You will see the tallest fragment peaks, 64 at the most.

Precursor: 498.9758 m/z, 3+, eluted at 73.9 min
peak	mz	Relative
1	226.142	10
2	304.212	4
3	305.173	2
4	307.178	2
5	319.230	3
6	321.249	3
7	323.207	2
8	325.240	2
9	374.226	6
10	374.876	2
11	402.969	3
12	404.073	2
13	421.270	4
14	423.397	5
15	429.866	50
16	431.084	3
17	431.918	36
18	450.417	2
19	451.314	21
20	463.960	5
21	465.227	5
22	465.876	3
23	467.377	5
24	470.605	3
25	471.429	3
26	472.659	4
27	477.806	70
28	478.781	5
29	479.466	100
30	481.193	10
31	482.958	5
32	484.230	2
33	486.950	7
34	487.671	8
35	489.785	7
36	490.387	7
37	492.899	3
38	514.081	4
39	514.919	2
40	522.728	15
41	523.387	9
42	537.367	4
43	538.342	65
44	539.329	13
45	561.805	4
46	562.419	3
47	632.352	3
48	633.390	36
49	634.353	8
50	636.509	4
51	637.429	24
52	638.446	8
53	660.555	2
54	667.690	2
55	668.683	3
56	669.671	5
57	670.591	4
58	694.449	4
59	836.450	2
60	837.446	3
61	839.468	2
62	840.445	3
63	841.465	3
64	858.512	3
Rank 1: (+304.21)-TINPQVSK(+304.21) [98%]
Modified residues: a TMTpro tag on the N-terminus and a TMTpro tag on K8
Chemical formula: C54[13C]14H117N13[15N]4O19
Matched intensity: 24%
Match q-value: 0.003
Identified fragments:
m/z 374.23: y4-H2O^2
m/z 451.31: y1
m/z 538.34: y2
m/z 633.39: b3
m/z 637.43: y3
m/z 841.47: b5-NH3
m/z 858.51: b5

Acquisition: The sample material stems from Homo sapiens. Biotin-labelled proteins captured on streptavidin magnetic beads, eluted by boiling, digested, TMT labelled, peptides fractionated; LC-MS/MS on Q Exactive Orbitrap. Experimental condition: strain: HEK293; material: streptavidin pulldown of cell lysate; extract: biotinylated proteins (BASU proximity labelling, streptavidin enrichment); mixed conditions: ZIKV sfRNA-BoxB or control RNA motif, Zika virus or mock infection. The enzyme used for digestion was trypsin. The mass spectrometer used was Q Exactive HF, with CID as the fragmentation method.